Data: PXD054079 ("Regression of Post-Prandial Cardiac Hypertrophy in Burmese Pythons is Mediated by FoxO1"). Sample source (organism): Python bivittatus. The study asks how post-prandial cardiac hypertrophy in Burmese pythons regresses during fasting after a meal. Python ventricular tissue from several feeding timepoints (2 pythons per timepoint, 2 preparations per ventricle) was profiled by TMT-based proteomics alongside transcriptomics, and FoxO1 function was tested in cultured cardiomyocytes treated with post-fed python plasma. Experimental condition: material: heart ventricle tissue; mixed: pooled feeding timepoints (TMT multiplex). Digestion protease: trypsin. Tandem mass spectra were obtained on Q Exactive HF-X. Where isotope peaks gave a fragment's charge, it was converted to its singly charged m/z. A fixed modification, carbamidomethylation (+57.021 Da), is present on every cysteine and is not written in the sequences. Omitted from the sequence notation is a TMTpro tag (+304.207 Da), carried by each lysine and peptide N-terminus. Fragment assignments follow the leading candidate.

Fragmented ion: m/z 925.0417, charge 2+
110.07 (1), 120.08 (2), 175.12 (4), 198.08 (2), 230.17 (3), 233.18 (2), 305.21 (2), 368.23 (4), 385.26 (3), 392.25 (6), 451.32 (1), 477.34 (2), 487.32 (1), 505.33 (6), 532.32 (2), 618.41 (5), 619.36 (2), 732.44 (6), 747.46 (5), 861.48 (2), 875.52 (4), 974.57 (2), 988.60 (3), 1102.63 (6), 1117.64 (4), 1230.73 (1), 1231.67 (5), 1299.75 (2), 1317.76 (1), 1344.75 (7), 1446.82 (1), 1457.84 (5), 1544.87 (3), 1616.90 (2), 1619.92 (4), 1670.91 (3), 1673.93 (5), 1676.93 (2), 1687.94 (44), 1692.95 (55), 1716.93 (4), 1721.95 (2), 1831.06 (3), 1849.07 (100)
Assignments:
  175.12 y1 +R
  385.26 y3 +PL
  532.32 y4 +F
  619.36 y5 +S
  732.44 y6 +L
  861.48 y7 +E
  974.57 y8 +L
  1102.63 y9 +Q
  1231.67 y10 +E
  1344.75 y11 +I
  1457.84 y12 +I
  392.25 b1 +S
  505.33 b2 +I
  618.41 b3 +I
  747.46 b4 +E
  875.52 b5 +Q
  988.60 b6 +L
  1117.64 b7 +E
  1230.73 b8 +L
  1317.76 b9 +S
  368.23 y3-NH3
  487.32 b2-H2O
  1299.75 b9-H2O
  1446.82 b10-H2O
  1544.87 b11-NH3
  477.34 a2
  1849.07 precursor
  120.08 immonium F
  305.21 intact tag
First choice: SIIEQLELSFPLR - confident, 99%
PTMs: only the fixed ones
Precursor error: +0.4 ppm
Intensity explained: 59%
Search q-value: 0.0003